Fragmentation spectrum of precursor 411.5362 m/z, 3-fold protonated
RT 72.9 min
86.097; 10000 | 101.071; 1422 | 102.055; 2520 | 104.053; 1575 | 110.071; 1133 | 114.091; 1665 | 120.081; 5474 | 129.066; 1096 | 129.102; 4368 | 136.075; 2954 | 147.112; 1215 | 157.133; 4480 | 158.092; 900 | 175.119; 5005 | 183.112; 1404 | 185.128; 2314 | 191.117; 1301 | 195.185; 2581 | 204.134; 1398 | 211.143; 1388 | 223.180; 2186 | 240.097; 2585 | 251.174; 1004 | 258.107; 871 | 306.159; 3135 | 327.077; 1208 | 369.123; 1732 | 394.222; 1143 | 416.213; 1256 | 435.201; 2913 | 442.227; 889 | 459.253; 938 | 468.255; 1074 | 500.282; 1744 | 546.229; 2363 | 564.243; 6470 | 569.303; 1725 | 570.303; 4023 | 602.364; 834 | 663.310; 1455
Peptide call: ALEQQVEEMR
Match probability: 99%
Modified residues: none
Monoisotopic mass: 1231.5867 Da
Precursor error: +0.1 ppm
Share of listed intensity explained: 52%
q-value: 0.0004
Protein match: Myosin-10 (Myh10, Q61879)
Residues: 1536-1545
Organism: Mus musculus
Measured neutral mass: 1231.587 Da
Order taken from the database: A1-L2, E3-Q4
Peaks accounted for: 86.097 is imm. L/I, 101.071 is imm. Q, 102.055 is imm. E, 104.053 is imm. M, 157.133 is a2, 158.092 is y1-NH3, 175.119 is y1, 185.128 is b2, 240.097 is internal EQ-H2O, 258.107 is internal EQ, 306.159 is y2, 435.201 is y3, 442.227 is b4, 546.229 is y4-H2O, 564.243 is y4, 663.310 is y5

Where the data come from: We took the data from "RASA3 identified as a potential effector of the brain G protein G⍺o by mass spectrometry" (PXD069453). Organism(s): Mus musculus. Experimental condition: material: whole brain lysate immunoprecipitate; treatment: anti-Gαo IP, GTPγS; dose: 100 µM nucleotide; extract: gel plug in-gel tryptic digest. Cleaved with trypsin. Peptides were fragmented with HCD and the spectra were recorded on Q Exactive Plus.